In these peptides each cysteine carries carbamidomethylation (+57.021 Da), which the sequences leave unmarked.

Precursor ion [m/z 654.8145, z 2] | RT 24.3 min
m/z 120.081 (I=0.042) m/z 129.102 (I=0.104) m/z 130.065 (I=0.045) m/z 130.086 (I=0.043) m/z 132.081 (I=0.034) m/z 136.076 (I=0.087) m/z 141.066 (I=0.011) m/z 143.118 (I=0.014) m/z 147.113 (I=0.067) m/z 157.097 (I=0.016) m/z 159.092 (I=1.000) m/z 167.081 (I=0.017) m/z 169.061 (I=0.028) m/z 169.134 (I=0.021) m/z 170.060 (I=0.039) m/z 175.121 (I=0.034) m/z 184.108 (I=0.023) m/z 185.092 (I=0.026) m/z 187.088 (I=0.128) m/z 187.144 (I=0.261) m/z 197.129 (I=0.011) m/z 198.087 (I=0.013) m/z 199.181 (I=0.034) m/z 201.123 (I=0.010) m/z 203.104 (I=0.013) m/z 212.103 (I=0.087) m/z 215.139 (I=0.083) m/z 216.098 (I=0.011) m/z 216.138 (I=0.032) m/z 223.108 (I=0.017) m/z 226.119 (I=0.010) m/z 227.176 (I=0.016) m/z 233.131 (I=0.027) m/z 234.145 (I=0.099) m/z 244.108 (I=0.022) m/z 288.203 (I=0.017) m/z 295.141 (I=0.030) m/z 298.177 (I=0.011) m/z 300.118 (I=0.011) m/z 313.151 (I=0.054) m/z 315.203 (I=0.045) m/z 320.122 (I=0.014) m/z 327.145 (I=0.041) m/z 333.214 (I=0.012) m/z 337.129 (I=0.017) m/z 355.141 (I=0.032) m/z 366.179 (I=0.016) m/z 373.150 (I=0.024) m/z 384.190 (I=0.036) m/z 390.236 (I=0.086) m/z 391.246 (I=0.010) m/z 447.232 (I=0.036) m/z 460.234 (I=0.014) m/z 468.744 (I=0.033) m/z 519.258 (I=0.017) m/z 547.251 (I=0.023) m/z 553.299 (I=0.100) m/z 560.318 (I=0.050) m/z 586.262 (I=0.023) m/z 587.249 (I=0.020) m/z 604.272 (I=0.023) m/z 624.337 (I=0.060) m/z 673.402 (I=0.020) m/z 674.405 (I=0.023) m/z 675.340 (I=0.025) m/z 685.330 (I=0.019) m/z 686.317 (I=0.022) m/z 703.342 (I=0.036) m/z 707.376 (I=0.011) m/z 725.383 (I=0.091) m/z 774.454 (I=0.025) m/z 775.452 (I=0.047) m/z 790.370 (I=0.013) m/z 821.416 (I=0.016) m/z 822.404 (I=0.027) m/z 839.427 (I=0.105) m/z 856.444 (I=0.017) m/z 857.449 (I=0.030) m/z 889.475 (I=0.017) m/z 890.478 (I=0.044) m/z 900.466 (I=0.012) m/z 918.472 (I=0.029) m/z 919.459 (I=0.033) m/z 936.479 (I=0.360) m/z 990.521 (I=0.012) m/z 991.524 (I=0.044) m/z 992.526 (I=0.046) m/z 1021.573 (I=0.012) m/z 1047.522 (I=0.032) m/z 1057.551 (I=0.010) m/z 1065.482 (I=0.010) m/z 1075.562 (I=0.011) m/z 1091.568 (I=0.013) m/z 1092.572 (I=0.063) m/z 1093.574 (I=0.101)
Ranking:
#1 EGWPNTAYGVSK	confident, 99%
Modified residues: none
Formula: C59H85N15O19
Monoisotopic mass: 1307.6146 Da
Backbone bonds with an ion: 9 of 11
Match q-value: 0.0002
Peak identities: 129.102 y1-H2O, 130.086 y1-NH3, 136.076 immonium Y, 147.113 y1, 157.097 int GV, 159.092 immonium W, 169.061 b2-H2O, 184.108 int PN-CO, 198.087 int NT-H2O, 212.103 int PN, 216.098 int NT, 216.138 y2-H2O, 234.145 y2, 244.108 int GW, 295.141 int PNT-H2O, 313.151 int PNT, 315.203 y3-H2O, 333.214 y3, 355.141 b3-H2O, 373.150 b3, 384.190 int PNTA, 390.236 y4, 460.234 y9-NH3++, 468.744 y9++, 547.251 int PNTAY, 553.299 y5, 604.272 int PNTAYG, 624.337 y6, 707.376 y7-H2O, 725.383 y7, 821.416 y8-H2O, 822.404 y8-NH3, 839.427 y8, 918.472 y9-H2O, 919.459 y9-NH3, 936.479 y9
Another precursor seems to contribute: TLTTDTIIANSR, charge 2, m/z 653.35; its peaks: 215.139 b2, 447.232 y4, 560.318 y5, 673.402 y6, 889.475 y8, 990.521 y9, 1091.568 y10

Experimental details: Sample from Gallus gallus. The study asks how gut bacteria of laying hens use myo-inositol, using anaerobic enrichment cultures from ileal and caecal digesta of three hens grown in minimal medium without myo-inositol, with unlabelled myo-inositol or with 13C-labelled myo-inositol. Cultures were sampled over a 36 h time course for metaproteomics with protein stable-isotope probing and 13C-NMR metabolomics. Experimental condition: material: enrichment culture cell pellet from caecal digesta; treatment: 13C-labelled myo-inositol, 1 mM; dose: 1 mM; time: 8 hour incubation; medium: anaerobic minimal medium, 39 °C. Enzyme: trypsin. Which instrument and fragmentation? Q Exactive HF and HCD.